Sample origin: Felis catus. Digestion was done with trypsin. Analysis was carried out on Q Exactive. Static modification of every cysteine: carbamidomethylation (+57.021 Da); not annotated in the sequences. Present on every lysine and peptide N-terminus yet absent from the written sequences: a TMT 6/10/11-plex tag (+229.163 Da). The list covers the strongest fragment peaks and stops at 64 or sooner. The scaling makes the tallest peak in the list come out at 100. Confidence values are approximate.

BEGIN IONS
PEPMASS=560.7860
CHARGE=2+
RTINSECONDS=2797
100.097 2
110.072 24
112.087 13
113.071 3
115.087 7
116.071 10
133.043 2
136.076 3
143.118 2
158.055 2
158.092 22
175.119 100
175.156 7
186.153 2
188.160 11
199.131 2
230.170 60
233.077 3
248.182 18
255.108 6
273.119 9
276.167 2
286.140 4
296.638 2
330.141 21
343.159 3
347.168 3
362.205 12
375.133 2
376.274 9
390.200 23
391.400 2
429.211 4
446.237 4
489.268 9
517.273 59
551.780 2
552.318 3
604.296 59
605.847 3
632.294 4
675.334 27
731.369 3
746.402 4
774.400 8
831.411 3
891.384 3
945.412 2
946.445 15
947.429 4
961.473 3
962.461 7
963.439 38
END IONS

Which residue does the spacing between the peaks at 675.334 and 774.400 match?
Delta = 99.066; match: valine (V) (residue mass 99.068).

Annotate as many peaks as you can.
175.119	y(1)
230.170	tag ion
604.296	b(3)
517.273	y(5)
675.334	b(4)
390.200	b(1)
158.092	y(1)-NH3
330.141	y(3)-NH3
946.445	b(7)
112.087	imm R-NH3
362.205	a(1)
489.268	b(2)
273.119	y(2)-NH3
774.400	b(5)
632.294	y(6)
286.140	internal-VDA
746.402	a(5)
429.211	y(4)-NH3
446.237	y(4)
343.159	internal-DAVG
347.168	y(3)
731.369	y(7)
133.043	imm C(cam)
551.780	p-H2O++

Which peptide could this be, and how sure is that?
CVDAVGDR (prob. 99%)

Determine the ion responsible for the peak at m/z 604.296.
m/z 604.296 corresponds to b(3), i.e. the first 3 residues (CVD), charge 1+.

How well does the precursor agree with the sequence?
The mass error is +2.6 ppm, as the calculated m/z is 560.7846.

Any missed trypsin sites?
No site was missed.